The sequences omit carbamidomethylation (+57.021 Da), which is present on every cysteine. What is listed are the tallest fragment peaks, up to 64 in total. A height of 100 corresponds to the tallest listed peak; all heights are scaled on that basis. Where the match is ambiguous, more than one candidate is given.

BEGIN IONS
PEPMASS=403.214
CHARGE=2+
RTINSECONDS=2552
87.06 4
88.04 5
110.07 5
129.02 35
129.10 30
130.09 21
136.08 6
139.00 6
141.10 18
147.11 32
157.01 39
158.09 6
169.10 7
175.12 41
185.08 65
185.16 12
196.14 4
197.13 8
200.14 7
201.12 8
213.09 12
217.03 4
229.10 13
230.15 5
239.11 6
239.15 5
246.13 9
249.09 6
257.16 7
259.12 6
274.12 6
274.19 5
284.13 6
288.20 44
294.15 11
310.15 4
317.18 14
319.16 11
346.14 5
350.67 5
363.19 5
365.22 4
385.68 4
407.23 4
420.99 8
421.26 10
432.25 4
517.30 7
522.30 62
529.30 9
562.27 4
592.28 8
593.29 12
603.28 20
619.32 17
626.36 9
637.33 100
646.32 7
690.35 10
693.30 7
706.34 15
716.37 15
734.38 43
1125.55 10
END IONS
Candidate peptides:
* APDTFVR | high
PTMs: none
Chemical formula: C36H56N10O11
Calculated monoisotopic mass: 804.4130 Da
Intensity explained: 37%
Bonds covered: 6 of 6
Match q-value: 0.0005
Observed mass: 804.413 Da
Ion assignments:
immonium D: 88.04
a2: 141.10
y1-NH3: 158.09
b2: 169.10
y1: 175.12
y2-NH3: 257.16
y2: 274.19
b3: 284.13
y3: 421.26
y4: 522.30
y5-H2O: 619.32
y5: 637.33
y6-H2O: 716.37
y6: 734.38

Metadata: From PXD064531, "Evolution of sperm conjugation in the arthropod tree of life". Experimental condition: organism: Cuerna striata; material: spermatostyles (pooled from several males); extract: SDS-PAGE gel slice, in-gel tryptic digest; fraction: gel slice 3. Protease used: trypsin. The peptides were measured on Orbitrap Fusion Lumos.